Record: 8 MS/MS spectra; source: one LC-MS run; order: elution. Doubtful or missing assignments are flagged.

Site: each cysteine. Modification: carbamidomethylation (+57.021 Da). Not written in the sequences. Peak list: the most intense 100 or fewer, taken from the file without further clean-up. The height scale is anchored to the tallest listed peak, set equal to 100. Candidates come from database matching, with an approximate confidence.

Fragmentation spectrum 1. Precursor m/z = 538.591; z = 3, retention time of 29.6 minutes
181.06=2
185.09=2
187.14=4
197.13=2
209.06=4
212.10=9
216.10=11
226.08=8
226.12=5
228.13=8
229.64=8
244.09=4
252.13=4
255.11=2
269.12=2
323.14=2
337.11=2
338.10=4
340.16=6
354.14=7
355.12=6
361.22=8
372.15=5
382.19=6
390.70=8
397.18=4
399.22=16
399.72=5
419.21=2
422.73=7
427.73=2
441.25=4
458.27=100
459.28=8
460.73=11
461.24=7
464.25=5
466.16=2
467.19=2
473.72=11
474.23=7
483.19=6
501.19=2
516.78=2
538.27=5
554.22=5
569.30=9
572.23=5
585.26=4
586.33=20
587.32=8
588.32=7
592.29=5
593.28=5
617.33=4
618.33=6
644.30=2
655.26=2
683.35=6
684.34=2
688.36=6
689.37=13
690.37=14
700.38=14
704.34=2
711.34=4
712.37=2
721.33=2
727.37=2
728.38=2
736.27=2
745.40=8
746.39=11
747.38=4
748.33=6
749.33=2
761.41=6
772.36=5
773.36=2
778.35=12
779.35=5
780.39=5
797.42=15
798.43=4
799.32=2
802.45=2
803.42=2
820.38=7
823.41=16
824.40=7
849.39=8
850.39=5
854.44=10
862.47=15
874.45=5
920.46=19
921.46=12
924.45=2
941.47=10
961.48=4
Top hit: ENQQ[+0.9840]ATSGPNQPSVR (very high)
Elemental formula: C64H104N22O27 | Matched intensity: 49%
Ion assignments: 361.22 -> y3, 458.27 -> y4, 229.64 -> y4++, 586.33 -> y5, 700.38 -> y6, 797.42 -> y7, 399.22 -> y7++, 854.44 -> y8, 427.73 -> y8++, 941.47 -> y9, 244.09 -> b2, 372.15 -> b3, 501.19 -> b4, 572.23 -> b5, 441.25 -> y4-NH3, 569.30 -> y5-NH3, 683.35 -> y6-NH3, 780.39 -> y7-NH3, 390.70 -> y7-NH3++, 419.21 -> y8-NH3++, 924.45 -> y9-NH3, 226.08 -> b2-H2O, 354.14 -> b3-H2O, 355.12 -> b3-NH3, 483.19 -> b4-H2O, 554.22 -> b5-H2O, 655.26 -> b6-H2O, 799.32 -> b8-H2O, 216.10 -> a2, 185.09 -> internal PS, 212.10 -> internal PN, 226.12 -> internal QP, 269.12 -> internal GPN, 340.16 -> internal PNQ, 397.18 -> internal GPNQ, 399.72 -> y7++ isotope, 459.28 -> y4 isotope, 798.43 -> y7 isotope

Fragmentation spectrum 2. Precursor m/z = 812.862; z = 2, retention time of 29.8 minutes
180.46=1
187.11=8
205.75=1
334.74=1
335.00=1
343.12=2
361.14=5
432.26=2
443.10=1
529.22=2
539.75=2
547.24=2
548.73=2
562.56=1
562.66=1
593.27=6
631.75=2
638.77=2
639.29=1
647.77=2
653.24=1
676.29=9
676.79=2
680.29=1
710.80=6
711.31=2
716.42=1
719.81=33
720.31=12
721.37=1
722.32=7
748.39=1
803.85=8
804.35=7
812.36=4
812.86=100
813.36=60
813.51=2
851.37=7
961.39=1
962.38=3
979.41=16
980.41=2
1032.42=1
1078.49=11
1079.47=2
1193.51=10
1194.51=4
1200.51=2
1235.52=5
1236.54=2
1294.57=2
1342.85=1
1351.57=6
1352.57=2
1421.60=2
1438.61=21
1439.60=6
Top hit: SVSGTDVQ[+0.9840]EECREK (very high)
Elemental formula: C63H105N19O29S | Matched intensity: 85%
Ion assignments: 432.26 -> y3, 979.41 -> y7, 1078.49 -> y8, 539.75 -> y8++, 1193.51 -> y9, 1294.57 -> y10, 647.77 -> y10++, 1351.57 -> y11, 676.29 -> y11++, 1438.61 -> y12, 719.81 -> y12++, 187.11 -> b2, 547.24 -> b6, 961.39 -> y7-H2O, 962.38 -> y7-NH3, 638.77 -> y10-H2O++, 1421.60 -> y12-NH3, 710.80 -> y12-H2O++, 529.22 -> b6-H2O, 803.85 -> precursor-H2O++, 812.86 -> precursor++, 361.14 -> internal SGTD, 676.79 -> y11++ isotope, 711.31 -> y12-H2O++ isotope, 720.31 -> y12++ isotope, 804.35 -> precursor-H2O++ isotope, 813.36 -> precursor++ isotope, 980.41 -> y7 isotope, 1194.51 -> y9 isotope, 1352.57 -> y11 isotope, 1439.60 -> y12 isotope

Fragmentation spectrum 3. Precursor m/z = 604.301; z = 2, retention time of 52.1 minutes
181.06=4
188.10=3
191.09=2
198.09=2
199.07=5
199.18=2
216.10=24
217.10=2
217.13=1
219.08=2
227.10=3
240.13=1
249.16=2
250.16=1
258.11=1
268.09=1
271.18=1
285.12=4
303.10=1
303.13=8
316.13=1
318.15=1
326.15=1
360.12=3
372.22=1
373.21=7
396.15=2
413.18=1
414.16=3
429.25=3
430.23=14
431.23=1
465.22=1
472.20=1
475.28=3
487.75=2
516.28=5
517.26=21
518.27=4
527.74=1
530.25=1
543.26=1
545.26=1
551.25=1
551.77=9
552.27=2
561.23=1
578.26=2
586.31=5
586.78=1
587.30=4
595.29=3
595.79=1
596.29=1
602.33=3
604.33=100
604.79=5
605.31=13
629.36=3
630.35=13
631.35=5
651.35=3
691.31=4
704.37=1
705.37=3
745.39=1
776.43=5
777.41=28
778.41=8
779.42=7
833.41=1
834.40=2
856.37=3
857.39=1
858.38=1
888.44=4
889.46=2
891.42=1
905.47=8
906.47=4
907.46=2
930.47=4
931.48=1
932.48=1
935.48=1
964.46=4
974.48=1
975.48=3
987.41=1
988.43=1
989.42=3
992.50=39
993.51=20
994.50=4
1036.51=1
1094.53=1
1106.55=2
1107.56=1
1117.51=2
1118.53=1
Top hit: TNSQFLSGPQ[+0.9840]K (very high)
Elemental formula: C52H82N14O19 | Matched intensity: 48%
Ion assignments: 373.21 -> y3, 430.23 -> y4, 517.26 -> y5, 630.35 -> y6, 777.41 -> y7, 905.47 -> y8, 992.50 -> y9, 1106.55 -> y10, 216.10 -> b2, 303.13 -> b3, 888.44 -> y8-NH3, 975.48 -> y9-NH3, 487.75 -> y9-H2O++, 545.26 -> y10-NH3++, 198.09 -> b2-H2O, 199.07 -> b2-NH3, 285.12 -> b3-H2O, 413.18 -> b4-H2O, 414.16 -> b4-NH3, 561.23 -> b5-NH3, 188.10 -> a2, 595.29 -> precursor-H2O++, 227.10 -> internal PQ[+0.9840], 217.10 -> b2 isotope, 431.23 -> y4 isotope, 518.27 -> y5 isotope, 595.79 -> precursor-H2O++ isotope, 596.29 -> precursor-H2O++ 2nd isotope, 631.35 -> y6 isotope, 778.41 -> y7 isotope, 993.51 -> y9 isotope, 994.50 -> y9 2nd isotope

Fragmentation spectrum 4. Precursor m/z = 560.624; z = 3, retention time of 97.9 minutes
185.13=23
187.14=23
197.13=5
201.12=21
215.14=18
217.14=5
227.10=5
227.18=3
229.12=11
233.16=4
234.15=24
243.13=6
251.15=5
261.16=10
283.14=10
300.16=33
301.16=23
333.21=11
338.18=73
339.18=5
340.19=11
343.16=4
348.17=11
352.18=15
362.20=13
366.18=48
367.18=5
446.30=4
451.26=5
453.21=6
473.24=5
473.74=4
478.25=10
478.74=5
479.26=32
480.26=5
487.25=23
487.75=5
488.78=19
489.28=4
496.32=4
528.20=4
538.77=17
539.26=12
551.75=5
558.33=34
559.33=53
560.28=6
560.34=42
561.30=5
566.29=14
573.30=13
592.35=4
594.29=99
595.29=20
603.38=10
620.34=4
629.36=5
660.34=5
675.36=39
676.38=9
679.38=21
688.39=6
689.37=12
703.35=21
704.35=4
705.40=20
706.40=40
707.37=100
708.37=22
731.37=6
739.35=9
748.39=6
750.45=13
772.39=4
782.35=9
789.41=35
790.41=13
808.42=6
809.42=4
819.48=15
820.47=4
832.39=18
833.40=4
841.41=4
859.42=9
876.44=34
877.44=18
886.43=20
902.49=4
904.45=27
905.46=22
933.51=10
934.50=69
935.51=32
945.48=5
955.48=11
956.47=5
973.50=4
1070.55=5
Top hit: DIHLDLPSNNN[+0.9840]LVSK (low); alternatively DIHLDLPSNN[+0.9840]NLVSK (low)
Ion assignments for the leading candidate: 234.15 -> y2, 333.21 -> y3, 446.30 -> y4, 675.36 -> y6, 789.41 -> y7, 876.44 -> y8, 973.50 -> y9, 487.25 -> y9++, 229.12 -> b2, 366.18 -> b3, 479.26 -> b4, 594.29 -> b5, 707.37 -> b6, 215.14 -> y4-NH3++, 772.39 -> y7-NH3, 859.42 -> y8-NH3, 955.48 -> y9-H2O, 956.47 -> y9-NH3, 478.25 -> y9-H2O++, 478.74 -> y9-NH3++, 348.17 -> b3-H2O, 201.12 -> a2, 451.26 -> a4, 566.29 -> a5, 679.38 -> a6, 251.15 -> internal IH, 343.16 -> internal NN[+0.9840]L, 528.20 -> internal PSNNN[+0.9840], 367.18 -> b3 isotope, 487.75 -> y9++ isotope, 595.29 -> b5 isotope, 708.37 -> b6 isotope, 790.41 -> y7 isotope, 877.44 -> y8 isotope

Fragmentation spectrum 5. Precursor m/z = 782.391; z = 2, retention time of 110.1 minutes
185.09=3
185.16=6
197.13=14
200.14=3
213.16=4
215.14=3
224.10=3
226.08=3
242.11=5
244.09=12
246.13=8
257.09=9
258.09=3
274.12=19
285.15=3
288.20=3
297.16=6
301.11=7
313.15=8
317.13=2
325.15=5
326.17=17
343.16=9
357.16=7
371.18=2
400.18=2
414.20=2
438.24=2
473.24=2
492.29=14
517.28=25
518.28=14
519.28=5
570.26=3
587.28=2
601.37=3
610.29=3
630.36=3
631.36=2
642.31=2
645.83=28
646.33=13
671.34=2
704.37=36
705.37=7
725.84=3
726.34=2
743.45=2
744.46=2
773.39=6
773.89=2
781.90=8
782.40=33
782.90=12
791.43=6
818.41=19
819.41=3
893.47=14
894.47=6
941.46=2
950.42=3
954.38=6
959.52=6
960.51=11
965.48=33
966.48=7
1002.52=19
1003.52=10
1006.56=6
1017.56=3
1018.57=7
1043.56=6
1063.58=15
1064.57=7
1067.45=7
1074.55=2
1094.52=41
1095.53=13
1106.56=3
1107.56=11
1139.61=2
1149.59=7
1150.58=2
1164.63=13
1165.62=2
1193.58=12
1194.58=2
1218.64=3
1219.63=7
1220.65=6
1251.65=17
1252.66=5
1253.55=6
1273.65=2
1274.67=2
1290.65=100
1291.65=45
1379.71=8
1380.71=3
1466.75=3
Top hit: ICPVEFNPN[+0.9840]FVAR (very high)
Elemental formula: C71H106N18O20S | Matched intensity: 47%
Ion assignments: 492.29 -> y4, 704.37 -> y6, 818.41 -> y7, 965.48 -> y8, 1094.52 -> y9, 1290.65 -> y11, 645.83 -> y11++, 725.84 -> y12++, 274.12 -> b2, 371.18 -> b3, 246.13 -> a2, 197.13 -> internal PV, 258.09 -> internal CP, 326.17 -> internal PVE, 357.16 -> internal CPV, 473.24 -> internal PVEF, 587.28 -> internal PVEFN, 646.33 -> y11++ isotope, 705.37 -> y6 isotope, 819.41 -> y7 isotope, 1095.53 -> y9 isotope, 1291.65 -> y11 isotope

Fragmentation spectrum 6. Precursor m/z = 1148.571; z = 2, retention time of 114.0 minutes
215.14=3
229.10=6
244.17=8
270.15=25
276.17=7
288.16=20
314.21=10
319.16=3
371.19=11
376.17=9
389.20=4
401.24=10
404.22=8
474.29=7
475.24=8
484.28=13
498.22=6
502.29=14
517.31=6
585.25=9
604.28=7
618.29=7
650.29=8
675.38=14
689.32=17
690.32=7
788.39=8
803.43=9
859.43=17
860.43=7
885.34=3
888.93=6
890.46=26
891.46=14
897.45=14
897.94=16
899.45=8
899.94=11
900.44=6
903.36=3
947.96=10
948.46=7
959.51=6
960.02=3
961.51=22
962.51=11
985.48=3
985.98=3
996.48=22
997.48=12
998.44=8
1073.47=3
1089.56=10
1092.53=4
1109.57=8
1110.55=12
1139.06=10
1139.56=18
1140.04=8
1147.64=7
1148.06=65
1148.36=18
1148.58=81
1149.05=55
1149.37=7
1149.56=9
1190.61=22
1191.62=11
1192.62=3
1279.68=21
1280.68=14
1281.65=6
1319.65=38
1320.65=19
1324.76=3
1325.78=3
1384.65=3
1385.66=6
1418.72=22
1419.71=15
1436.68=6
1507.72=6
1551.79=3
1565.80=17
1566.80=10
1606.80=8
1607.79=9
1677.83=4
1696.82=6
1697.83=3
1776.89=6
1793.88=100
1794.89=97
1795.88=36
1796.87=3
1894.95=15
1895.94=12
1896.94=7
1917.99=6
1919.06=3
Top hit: STVLTPMFVETQASQGTLQTR with an M+1 precursor (high)
Elemental formula: C98H163N27O34S | Matched intensity: 57%
Ion assignments: 276.17 -> y2, 404.22 -> y3, 517.31 -> y4, 675.38 -> y6, 803.43 -> y7, 890.46 -> y8, 961.51 -> y9, 1089.56 -> y10, 1190.61 -> y11, 1319.65 -> y12, 1418.72 -> y13, 1565.80 -> y14, 1696.82 -> y15, 1793.88 -> y16, 897.45 -> y16++, 1894.95 -> y17, 947.96 -> y17++, 288.16 -> b3, 401.24 -> b4, 502.29 -> b5, 1677.83 -> b16, 888.93 -> y16-NH3++, 270.15 -> b3-H2O, 484.28 -> b5-H2O, 859.43 -> b8-H2O, 474.29 -> a5, 1139.56 -> precursor-NH3++, 215.14 -> internal LT, 229.10 -> internal PM, 314.21 -> internal TVL, 376.17 -> internal PMF, 475.24 -> internal PMFV, 604.28 -> internal PMFVE, 860.43 -> b8-H2O isotope, 897.94 -> y16++ isotope, 948.46 -> y17++ isotope, 962.51 -> y9 isotope, 1191.62 -> y11 isotope, 1192.62 -> y11 2nd isotope, 1320.65 -> y12 isotope, 1419.71 -> y13 isotope, 1566.80 -> y14 isotope, 1697.83 -> y15 isotope, 1794.89 -> y16 isotope, 1795.88 -> y16 2nd isotope, 1895.94 -> y17 isotope, 1896.94 -> y17 2nd isotope

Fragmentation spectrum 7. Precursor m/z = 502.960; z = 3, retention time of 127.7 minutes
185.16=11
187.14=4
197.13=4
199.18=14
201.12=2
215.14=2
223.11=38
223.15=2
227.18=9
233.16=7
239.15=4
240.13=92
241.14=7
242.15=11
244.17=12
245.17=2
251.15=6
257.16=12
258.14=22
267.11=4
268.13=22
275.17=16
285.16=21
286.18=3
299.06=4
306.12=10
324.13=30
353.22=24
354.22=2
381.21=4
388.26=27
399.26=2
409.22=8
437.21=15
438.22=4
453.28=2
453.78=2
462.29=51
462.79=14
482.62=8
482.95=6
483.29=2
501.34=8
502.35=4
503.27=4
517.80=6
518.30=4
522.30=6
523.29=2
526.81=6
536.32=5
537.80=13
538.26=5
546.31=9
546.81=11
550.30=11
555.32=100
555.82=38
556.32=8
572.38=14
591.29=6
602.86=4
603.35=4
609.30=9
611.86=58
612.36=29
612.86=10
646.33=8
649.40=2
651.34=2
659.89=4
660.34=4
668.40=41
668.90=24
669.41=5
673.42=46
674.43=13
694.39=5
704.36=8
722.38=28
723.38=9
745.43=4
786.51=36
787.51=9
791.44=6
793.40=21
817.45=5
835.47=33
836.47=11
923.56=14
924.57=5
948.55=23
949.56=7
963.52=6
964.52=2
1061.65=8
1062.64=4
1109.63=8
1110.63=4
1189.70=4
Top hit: [+43.0058]-QLLGEHLTAILQK (very high)
Elemental formula: C67H115N19O20 | Matched intensity: 63%
Ion assignments: 275.17 -> y2, 388.26 -> y3, 501.34 -> y4, 572.38 -> y5, 673.42 -> y6, 786.51 -> y7, 923.56 -> y8, 462.29 -> y8++, 526.81 -> y9++, 1109.63 -> y10, 555.32 -> y10++, 611.86 -> y11++, 668.40 -> y12++, 285.16 -> b2, 258.14 -> y2-NH3, 453.28 -> y8-H2O++, 453.78 -> y8-NH3++, 517.80 -> y9-H2O++, 546.31 -> y10-H2O++, 602.86 -> y11-H2O++, 603.35 -> y11-NH3++, 659.89 -> y12-NH3++, 268.13 -> b2-NH3, 381.21 -> b3-NH3, 257.16 -> a2, 187.14 -> internal LT-CO, 197.13 -> internal LT-H2O, 199.18 -> internal LL-CO, 215.14 -> internal LT, 223.15 -> internal HL-CO, 227.18 -> internal LL, 242.15 -> internal LQ, 251.15 -> internal HL, 267.11 -> internal EH, 286.18 -> internal LTA, 306.12 -> internal GEH-H2O, 324.13 -> internal GEH, 399.26 -> internal LTAI, 437.21 -> internal LGEH, 438.22 -> internal LGEH isotope, 462.79 -> y8++ isotope, 502.35 -> y4 isotope, 518.30 -> y9-H2O++ isotope, 546.81 -> y10-H2O++ isotope, 555.82 -> y10++ isotope, 556.32 -> y10++ 2nd isotope, 612.36 -> y11++ isotope, 612.86 -> y11++ 2nd isotope, 668.90 -> y12++ isotope, 669.41 -> y12++ 2nd isotope, 674.43 -> y6 isotope, 787.51 -> y7 isotope, 924.57 -> y8 isotope, 1110.63 -> y10 isotope

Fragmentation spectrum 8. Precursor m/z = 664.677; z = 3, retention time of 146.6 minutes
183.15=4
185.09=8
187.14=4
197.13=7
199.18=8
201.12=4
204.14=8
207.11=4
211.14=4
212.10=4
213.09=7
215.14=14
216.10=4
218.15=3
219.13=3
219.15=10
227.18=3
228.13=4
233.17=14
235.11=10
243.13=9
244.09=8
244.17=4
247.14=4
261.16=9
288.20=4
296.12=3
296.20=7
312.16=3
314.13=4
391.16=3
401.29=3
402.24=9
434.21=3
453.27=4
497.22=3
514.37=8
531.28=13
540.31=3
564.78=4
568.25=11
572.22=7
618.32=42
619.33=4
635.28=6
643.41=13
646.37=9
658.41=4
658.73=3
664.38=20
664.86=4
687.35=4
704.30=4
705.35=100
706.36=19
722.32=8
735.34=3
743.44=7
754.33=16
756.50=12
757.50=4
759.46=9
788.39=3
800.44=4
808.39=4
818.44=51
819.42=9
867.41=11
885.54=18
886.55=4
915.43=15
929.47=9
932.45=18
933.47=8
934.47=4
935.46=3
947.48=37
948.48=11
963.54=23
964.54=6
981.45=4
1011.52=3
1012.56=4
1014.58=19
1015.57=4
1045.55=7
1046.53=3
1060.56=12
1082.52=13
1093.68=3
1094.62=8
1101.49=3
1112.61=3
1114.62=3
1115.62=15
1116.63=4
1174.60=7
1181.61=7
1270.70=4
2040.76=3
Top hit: IFQN[+0.9840]MSPLLELSSENLR (low); alternatively IFQ[+0.9840]NMSPLLELSSENLR (low)
Ion assignments for the leading candidate: 288.20 -> y2, 402.24 -> y3, 531.28 -> y4, 618.32 -> y5, 705.35 -> y6, 818.44 -> y7, 947.48 -> y8, 1060.56 -> y9, 1270.70 -> y11, 261.16 -> b2, 635.28 -> b5, 722.32 -> b6, 932.45 -> b8, 1045.55 -> b9, 1174.60 -> b10, 687.35 -> y6-H2O, 929.47 -> y8-H2O, 704.30 -> b6-H2O, 915.43 -> b8-NH3, 233.17 -> a2, 183.15 -> internal PL-CO, 185.09 -> internal SP, 199.18 -> internal LL-CO, 201.12 -> internal LS, 211.14 -> internal PL, 215.14 -> internal LE-CO, 216.10 -> internal QN[+0.9840]-CO, 227.18 -> internal LL, 228.13 -> internal NL, 243.13 -> internal LE, 244.09 -> internal QN[+0.9840], 391.16 -> internal FQN[+0.9840], 453.27 -> internal PLLE, 619.33 -> y5 isotope, 706.36 -> y6 isotope, 948.48 -> y8 isotope

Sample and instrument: The sample was prepared from Homo sapiens. Recorded for this sample: run type: fraction series; material: cell lysate tryptic digest; method: 2D SCX-RP UHPLC-MS/MS, long gradients; fraction: SCX 20 mM salt step. Proteolysis was carried out with trypsin. The data were collected using HCD fragmentation.